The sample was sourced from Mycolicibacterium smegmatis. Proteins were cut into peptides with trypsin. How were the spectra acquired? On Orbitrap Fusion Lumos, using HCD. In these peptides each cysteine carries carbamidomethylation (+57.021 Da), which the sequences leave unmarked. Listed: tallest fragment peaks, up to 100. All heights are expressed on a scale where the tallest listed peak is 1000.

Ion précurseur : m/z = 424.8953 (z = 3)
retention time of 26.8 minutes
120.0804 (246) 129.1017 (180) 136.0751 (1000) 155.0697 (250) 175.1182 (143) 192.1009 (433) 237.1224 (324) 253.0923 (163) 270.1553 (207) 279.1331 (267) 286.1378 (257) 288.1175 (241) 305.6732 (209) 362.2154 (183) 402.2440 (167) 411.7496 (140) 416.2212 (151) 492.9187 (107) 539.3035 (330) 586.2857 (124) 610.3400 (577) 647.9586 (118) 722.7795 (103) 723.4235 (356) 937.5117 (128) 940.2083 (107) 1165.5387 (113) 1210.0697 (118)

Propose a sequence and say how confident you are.
* YTADVIAHINR	secure

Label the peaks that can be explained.
136.0751 (immonium Y), 610.3400 (y5), 723.4235 (y6), 539.3035 (y4), 237.1224 (a2), 286.1378 (int(ADV)), 288.1175 (int(TAD)), 305.6732 (y5 2+), 270.1553 (y4 2+), 362.2154 (y6 2+), 402.2440 (y3), 175.1182 (y1), 411.7496 (y7 2+), 937.5117 (y8)

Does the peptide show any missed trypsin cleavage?
No, none.